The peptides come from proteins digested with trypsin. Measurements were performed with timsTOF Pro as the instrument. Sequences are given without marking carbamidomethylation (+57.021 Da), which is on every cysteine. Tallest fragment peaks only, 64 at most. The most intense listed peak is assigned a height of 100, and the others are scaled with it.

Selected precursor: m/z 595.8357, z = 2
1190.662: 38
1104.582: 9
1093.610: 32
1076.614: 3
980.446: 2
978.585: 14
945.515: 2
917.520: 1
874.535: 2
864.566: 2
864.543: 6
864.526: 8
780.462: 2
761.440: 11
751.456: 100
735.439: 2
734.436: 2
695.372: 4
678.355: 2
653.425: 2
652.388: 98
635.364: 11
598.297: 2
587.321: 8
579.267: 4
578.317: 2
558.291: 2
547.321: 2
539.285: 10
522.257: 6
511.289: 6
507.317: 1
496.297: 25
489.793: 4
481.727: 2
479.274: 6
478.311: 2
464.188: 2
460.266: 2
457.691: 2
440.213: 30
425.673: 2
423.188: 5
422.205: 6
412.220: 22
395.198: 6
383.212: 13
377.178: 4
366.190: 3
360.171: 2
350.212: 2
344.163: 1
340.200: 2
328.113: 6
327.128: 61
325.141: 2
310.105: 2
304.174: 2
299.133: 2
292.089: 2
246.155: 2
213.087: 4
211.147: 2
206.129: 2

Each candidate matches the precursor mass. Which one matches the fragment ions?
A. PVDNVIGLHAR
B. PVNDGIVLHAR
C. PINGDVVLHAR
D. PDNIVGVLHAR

Answer: D
b and y ions with a match: 6 for A, 6 for B, 7 for C and 15 for D.

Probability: 0.99
Identified fragments:
- y7, 751.456
- y6, 652.388
- b3, 327.128
- parent, 1190.662
- y10, 1093.610
- b4, 440.213
- y4, 496.297
- a4, 412.220
- y9, 978.585
- y3, 383.212
- y6-17, 635.364
- b5, 539.285
- parent-17^2, 587.321
- b5-17, 522.257
- y8, 864.543
- a5, 511.289
- b4-18, 422.205
- y4-17, 479.274
- b4-17, 423.188
- b7, 695.372
- b2, 213.087
- y9^2, 489.793
- y3-17, 366.190
- y2, 246.155
- y7-17, 734.436
- b9, 945.515
- a3, 299.133
- b3-17, 310.105
- a9, 917.520